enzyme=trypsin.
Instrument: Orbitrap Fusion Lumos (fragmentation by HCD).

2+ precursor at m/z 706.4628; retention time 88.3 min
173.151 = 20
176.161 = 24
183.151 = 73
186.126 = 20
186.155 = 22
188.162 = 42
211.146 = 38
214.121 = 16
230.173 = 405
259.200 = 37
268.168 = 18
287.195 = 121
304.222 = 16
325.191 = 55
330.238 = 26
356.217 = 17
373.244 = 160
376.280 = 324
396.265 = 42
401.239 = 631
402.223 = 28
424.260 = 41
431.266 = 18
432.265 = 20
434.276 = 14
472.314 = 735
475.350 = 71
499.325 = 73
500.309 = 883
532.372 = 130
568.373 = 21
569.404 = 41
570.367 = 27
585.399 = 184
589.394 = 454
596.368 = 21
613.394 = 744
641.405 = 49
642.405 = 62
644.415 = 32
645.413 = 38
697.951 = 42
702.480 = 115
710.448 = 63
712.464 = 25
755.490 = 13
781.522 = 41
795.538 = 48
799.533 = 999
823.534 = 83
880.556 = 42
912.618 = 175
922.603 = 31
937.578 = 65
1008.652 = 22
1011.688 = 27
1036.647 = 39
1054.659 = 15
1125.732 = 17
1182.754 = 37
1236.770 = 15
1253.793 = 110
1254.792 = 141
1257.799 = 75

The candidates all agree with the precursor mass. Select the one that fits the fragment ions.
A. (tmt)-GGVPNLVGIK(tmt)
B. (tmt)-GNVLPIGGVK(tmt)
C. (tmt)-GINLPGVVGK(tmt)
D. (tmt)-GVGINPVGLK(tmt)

Choose B, (tmt)-GNVLPIGGVK(tmt).

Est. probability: 99%
Fragment annotation: 183.15 -> internal LP-28, 186.13 -> internal NV-28, 211.15 -> internal LP, 214.12 -> internal NV, 230.17 -> tag ion, 259.20 -> a1, 268.17 -> internal PIG, 287.20 -> b1, 325.19 -> internal PIGG, 373.24 -> a2, 376.28 -> y1, 401.24 -> b2, 424.26 -> internal NVLP, 472.31 -> a3, 475.35 -> y2, 500.31 -> b3, 532.37 -> y3, 585.40 -> a4, 589.39 -> y4, 596.37 -> b4-17, 613.39 -> b4, 697.95 -> p-17^2, 702.48 -> y5, 710.45 -> b5, 795.54 -> a6, 799.53 -> y6, 823.53 -> b6, 880.56 -> b7, 912.62 -> y7, 937.58 -> b8, 1008.65 -> a9, 1011.69 -> y8, 1036.65 -> b9, 1125.73 -> y9